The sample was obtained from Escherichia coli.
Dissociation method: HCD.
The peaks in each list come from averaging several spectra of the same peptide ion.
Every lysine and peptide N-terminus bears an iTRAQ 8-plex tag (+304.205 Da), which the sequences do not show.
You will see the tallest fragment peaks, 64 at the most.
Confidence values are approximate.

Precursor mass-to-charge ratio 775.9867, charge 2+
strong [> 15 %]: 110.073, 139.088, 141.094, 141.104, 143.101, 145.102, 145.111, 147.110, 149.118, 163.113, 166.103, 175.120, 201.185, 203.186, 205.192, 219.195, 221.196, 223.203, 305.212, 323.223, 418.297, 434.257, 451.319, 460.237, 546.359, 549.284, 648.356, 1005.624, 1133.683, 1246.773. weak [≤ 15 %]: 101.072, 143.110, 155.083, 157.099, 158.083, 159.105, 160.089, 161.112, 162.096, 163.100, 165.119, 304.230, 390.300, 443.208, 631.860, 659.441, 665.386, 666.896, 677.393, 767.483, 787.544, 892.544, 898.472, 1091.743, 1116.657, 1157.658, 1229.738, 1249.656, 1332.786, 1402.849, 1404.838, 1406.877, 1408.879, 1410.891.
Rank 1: LQLKPGMR
Match confidence: 99%
Mods: only the fixed ones
Elemental formula: C55[13C]14H123N19[15N]2O16S
Bonds covered: 5 of 7
Protein: Cyclopropane-fatty-acyl-phospholipid synthase (cfa, P0A9H7)
Location: 163-170
Taxon: Escherichia coli
Stretches of unproven order: P5-M7
Peak assignments: 101.072 immonium Q | 175.120 y1+ | 305.212 cleaved tag | 390.300 a1+ | 418.297 b1+ | 443.208 y4-NH3+ | 460.237 y4+ | 546.359 b2+ | 659.441 b3+ | 767.483 parent-NH3++ | 892.544 y5+ | 1005.624 y6+ | 1091.743 b4+ | 1116.657 y7-NH3+ | 1133.683 y7+